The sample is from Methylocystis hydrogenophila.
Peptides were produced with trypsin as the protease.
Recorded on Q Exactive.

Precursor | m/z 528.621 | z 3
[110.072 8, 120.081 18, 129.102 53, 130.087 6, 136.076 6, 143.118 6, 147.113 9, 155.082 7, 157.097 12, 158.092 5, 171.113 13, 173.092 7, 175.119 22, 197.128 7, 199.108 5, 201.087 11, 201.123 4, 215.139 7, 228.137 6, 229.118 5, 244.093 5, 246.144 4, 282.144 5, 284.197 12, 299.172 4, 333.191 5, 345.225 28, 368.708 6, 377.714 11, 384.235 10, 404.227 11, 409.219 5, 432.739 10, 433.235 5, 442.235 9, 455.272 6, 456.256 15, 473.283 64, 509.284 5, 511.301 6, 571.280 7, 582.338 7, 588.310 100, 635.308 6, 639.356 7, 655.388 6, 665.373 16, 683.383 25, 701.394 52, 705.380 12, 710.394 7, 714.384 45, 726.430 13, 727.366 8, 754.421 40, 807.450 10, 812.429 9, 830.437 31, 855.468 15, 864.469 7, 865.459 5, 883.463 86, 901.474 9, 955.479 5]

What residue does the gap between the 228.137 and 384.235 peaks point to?
The step is 156.098; arginine (R) has residue mass 156.101 and matches it.

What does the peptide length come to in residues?
Residues: 15.

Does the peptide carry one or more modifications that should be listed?
No, none.

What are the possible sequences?
  GVARPTTAEIDQGLR: 0.99

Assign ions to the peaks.
129.102  a2
143.118  int VA-CO
155.082  int TA-H2O
157.097  b2
158.092  y1-NH3
171.113  int VA
173.092  int TA
175.119  y1
199.108  int PT
201.087  int AE
201.123  int ID-CO
228.137  b3
229.118  int ID
244.093  int DQ
299.172  int QGL
333.191  b7-H2O++
345.225  y3
368.708  b8-H2O++
377.714  b8++
384.235  b4
442.235  b9++
455.272  y4-H2O
456.256  y4-NH3
473.283  y4
571.280  y5-NH3
582.338  b6
588.310  y5
655.388  a7
665.373  b7-H2O
683.383  b7
701.394  y6
705.380  b14++
714.384  y13++
726.430  a8
754.421  b8
812.429  y7-H2O
830.437  y7
855.468  a9
865.459  b9-H2O
883.463  b9
901.474  y8